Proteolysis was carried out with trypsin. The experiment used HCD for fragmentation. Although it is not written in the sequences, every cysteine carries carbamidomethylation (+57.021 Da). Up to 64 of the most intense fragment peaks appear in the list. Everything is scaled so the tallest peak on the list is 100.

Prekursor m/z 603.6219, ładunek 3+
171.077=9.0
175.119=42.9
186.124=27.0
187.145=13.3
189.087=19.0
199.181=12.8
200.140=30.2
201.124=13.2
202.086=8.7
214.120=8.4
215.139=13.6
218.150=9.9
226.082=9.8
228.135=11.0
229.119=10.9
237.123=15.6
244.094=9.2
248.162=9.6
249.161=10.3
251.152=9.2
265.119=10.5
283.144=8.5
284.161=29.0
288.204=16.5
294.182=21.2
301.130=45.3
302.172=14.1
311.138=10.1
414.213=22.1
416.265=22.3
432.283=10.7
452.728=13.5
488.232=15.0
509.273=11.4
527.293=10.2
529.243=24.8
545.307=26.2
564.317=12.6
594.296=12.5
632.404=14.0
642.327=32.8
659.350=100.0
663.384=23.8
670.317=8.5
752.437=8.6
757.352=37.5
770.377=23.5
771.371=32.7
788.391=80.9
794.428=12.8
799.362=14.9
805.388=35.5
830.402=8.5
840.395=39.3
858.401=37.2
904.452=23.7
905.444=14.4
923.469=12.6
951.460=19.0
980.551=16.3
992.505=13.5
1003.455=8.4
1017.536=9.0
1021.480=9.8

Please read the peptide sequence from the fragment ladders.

A precursor at m/z 603.6219 with charge 3+ means a neutral mass of 1807.844 Da.

y series (read from the C-terminus; start 19.018, water plus a proton):
y1 175.119: +156.101 = R
y2 288.204: +113.085 = L/I
y3 416.265: +128.061 = Q
y4 545.307: +129.042 = E
y5 659.350: +114.043 = N
y6 788.391: +129.041 = E
y7 951.460: +163.069 = Y
MH+ minus the last y ion: 857.39 = a gap, left open

The b ladder begins at 1.007 (a proton) and is read from the N-terminus:
b2 301.130: +300.123 = a gap, perhaps H + Y, or N + W
b3 414.213: +113.083 = L/I
b4 529.243: +115.030 = D
b5 642.327: +113.084 = L/I
b6 757.352: +115.025 = D
b7 858.401: +101.049 = T
b8 1021.480: +163.079 = Y

Together the steps give {300.123}LDLDTYENEQLR, with each open stretch written as its mass. Leu and Ile weigh the same, so both are written L.

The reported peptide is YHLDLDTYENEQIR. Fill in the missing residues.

Gap 300.123 -> YH (300.122)
Total: 1807.838 Da calculated, 1807.844 Da from the precursor.

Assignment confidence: 0.99
Interpreted peaks:
175.119  y1
201.124  int. LD-CO
226.082  int. EN-H2O
229.119  int. LD
237.123  int. TY-CO
244.094  int. EN
251.152  int. HL
265.119  int. TY
288.204  y2
301.130  b2
414.213  b3
416.265  y3
527.293  y4-H2O
529.243  b4
545.307  y4
642.327  b5
659.350  y5
757.352  b6
770.377  y6-H2O
771.371  y6-NH3
788.391  y6
830.402  a7
840.395  b7-H2O
858.401  b7
951.460  y7
1003.455  b8-H2O
1021.480  b8
Probable second peptide in the scan: AILHEVMEQQTVTIAK, 3+, precursor 604.33. Ions: y2 218.150, y4 432.283, b5 564.317, y6 632.404, b6 663.384, b7 794.428, b8 923.469